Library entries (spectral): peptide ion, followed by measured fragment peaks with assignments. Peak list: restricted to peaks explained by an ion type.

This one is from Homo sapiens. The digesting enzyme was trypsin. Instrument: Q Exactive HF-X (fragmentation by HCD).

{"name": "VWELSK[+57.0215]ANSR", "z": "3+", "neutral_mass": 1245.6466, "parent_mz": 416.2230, "ions": [[472.25,999,"y8-H2O++"],[447.23,949,"y4"],[719.38,864,"y6"],[481.26,611,"y8++"],[159.09,581,"immonium W"],[258.16,581,"a2"],[832.47,546,"y7"],[175.12,493,"y1"],[360.19,427,"y6++"],[574.30,351,"y9++"],[376.19,325,"y3"],[286.16,320,"b2"],[632.35,296,"y5"],[565.78,251,"y9-NH3++"],[961.50,242,"y8"],[316.68,181,"y5++"],[262.15,152,"y2"]]}
ID confidence: 90%